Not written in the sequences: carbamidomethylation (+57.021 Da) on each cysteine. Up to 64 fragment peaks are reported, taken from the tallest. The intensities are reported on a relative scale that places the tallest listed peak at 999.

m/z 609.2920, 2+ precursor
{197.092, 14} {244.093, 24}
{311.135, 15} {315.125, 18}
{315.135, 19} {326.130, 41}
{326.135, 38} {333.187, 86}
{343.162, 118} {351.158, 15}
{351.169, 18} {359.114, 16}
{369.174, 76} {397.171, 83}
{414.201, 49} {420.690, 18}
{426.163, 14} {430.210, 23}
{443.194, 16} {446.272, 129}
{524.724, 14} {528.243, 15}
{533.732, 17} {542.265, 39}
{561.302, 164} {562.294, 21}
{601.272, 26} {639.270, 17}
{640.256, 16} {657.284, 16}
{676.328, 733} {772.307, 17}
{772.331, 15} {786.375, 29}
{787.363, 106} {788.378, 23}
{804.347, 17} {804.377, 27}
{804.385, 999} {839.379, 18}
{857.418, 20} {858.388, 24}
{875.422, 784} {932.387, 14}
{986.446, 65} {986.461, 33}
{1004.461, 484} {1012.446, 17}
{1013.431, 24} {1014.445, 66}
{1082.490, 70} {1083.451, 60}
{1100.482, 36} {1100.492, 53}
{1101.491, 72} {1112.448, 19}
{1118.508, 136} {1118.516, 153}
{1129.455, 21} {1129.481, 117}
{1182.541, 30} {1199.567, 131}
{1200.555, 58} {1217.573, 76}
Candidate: VNEAQDDLSAR - 99%
PTMs: none; Mass error: +0.9 ppm; Neutral mass: 1216.569 Da
Ion assignments:
- 197.092: b2-NH3
- 244.093: NE internal
- 326.135: b3-NH3
- 333.187: y3
- 343.162: b3
- 397.171: b4-NH3
- 414.201: b4
- 446.272: y4
- 542.265: b5
- 561.302: y5
- 639.270: b6-H2O
- 640.256: b6-NH3
- 657.284: b6
- 676.328: y6
- 772.307: b7
- 786.375: y7-H2O
- 787.363: y7-NH3
- 804.385: y7
- 857.418: y8-H2O
- 858.388: y8-NH3
- 875.422: y8
- 986.461: y9-H2O
- 1004.461: y9
- 1100.492: y10-H2O
- 1101.491: y10-NH3
- 1118.508: y10
- 1217.573: precursor

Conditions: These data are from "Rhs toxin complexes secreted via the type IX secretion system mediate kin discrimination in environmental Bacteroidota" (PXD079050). Organism: Chryseobacterium nematophagum. Sample details: material: culture supernatant (secreted proteins); genotype: wild type; time: overnight culture; extract: TCA precipitation. Proteolytic enzyme: trypsin. What were the spectra measured on? timsTOF HT.